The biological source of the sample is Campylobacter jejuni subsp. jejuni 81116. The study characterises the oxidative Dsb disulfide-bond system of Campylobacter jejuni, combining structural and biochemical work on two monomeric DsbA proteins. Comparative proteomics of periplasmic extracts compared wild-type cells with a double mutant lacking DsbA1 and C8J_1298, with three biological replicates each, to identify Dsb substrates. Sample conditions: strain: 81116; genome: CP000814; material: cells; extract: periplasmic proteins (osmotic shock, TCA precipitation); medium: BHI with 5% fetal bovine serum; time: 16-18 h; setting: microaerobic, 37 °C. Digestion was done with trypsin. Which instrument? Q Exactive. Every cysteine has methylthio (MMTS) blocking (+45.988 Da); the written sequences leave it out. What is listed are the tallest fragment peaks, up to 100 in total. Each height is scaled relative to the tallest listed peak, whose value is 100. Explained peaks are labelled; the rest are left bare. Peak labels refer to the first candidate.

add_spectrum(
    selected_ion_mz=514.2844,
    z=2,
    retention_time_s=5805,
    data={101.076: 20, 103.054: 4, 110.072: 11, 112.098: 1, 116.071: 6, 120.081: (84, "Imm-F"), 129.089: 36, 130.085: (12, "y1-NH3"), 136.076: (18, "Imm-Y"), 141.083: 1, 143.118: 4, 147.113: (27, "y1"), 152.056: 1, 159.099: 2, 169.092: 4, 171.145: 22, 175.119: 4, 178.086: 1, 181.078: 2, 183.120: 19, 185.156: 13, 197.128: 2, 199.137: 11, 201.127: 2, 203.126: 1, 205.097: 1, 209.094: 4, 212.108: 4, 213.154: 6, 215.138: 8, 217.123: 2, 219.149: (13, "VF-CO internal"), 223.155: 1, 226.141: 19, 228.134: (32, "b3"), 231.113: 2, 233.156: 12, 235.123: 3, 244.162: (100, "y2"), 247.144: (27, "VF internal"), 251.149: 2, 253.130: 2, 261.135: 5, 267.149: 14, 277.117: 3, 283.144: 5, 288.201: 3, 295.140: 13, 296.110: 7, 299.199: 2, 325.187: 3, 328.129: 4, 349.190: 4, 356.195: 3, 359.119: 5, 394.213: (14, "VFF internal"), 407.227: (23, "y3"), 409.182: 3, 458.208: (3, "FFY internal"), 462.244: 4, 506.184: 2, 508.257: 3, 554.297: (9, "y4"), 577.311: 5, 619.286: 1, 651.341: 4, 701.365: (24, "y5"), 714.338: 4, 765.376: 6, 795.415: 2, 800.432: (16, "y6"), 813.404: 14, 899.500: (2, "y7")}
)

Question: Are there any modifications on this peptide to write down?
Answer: None to report.

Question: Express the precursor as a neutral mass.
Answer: Evaluating 2 × (m/z − 1.00728) gives 1026.554 Da.

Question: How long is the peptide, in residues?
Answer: It contains 9 residues.

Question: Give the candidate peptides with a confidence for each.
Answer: GAVVFFYPK (confidence 99%)

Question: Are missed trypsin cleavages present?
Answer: Zero.

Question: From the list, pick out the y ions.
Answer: y1, y2, y3, y4, y5, y6 and y7.

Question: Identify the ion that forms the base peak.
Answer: The identity of the m/z 244.162 peak is y2: the last 2 residues (PK), charge 1+.